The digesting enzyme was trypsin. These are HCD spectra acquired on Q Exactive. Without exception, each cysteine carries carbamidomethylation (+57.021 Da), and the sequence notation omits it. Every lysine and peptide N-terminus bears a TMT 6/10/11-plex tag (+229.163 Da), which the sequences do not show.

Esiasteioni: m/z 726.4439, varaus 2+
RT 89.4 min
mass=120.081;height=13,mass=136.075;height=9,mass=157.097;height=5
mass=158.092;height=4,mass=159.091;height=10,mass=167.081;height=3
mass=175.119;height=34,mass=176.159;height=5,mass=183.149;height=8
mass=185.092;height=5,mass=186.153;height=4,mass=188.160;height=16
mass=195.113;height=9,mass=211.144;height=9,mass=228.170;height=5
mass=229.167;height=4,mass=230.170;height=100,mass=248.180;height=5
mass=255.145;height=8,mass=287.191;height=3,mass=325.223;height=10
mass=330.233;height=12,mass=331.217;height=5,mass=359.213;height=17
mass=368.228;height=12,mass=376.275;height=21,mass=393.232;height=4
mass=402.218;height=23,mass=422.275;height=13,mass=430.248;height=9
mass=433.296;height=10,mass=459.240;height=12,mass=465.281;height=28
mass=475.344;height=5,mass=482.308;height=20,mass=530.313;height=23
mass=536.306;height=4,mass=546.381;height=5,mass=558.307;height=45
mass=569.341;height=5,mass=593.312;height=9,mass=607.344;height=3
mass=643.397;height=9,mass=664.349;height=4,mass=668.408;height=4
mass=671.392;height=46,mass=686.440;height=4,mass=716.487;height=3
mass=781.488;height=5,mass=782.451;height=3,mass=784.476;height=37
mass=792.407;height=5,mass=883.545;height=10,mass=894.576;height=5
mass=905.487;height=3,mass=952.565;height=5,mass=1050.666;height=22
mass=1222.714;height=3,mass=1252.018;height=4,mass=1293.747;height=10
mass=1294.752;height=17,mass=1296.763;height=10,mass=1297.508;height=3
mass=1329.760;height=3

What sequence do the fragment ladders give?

The 2+ precursor at m/z 726.4439 corresponds to a neutral mass of 1450.873 Da.

Starting from water plus a proton (19.018), the y series reads from the C-terminus:
y1 175.119: +156.101 = R
y? 482.308: +307.189 = an unresolved gap
y? 569.341: +87.033 = S
y? 668.408: +99.067 = V
y? 781.488: +113.080 = L/I
y? 894.576: +113.088 = L/I
y? 1050.666: +156.090 = a gap that could be R, or G + V
Gap from the last y ion to MH+: 401.21 = a gap that could be D + G, after taking off the terminal +229.16

b ladder (N-terminus first), start = proton (1.007):
b1 287.191: +286.184 = G with the terminal +229.16
b2 402.218: +115.027 = D
b3 459.240: +57.022 = G
b4 558.307: +99.067 = V
b5 671.392: +113.085 = L/I
b6 784.476: +113.084 = L/I
b7 883.545: +99.069 = V

That gives GDGVLLVS(307.189 Da)R; these steps do not settle the rest. L = Leu or Ile.

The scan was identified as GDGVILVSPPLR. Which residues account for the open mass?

The gap of 307.189 is PPL, calculated 307.190.
The whole peptide comes to 1450.871 Da, against 1450.873 measured.

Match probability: 0.99
Fragment matches:
- 157.097: GV internal
- 158.092: y1-NH3
- 167.081: SP-H2O internal
- 175.119: y1
- 183.149: PL-CO internal
- 185.092: SP internal
- 195.113: PP internal
- 211.144: PL internal
- 230.170: cleaved tag
- 287.191: b1
- 368.228: y3-NH3
- 402.218: b2
- 459.240: b3
- 465.281: y4-NH3
- 482.308: y4
- 530.313: a4
- 558.307: b4
- 569.341: y5
- 643.397: a5
- 668.408: y6
- 671.392: b5
- 781.488: y7
- 784.476: b6
- 883.545: b7
- 894.576: y8
- 952.565: b8-H2O
- 1050.666: y10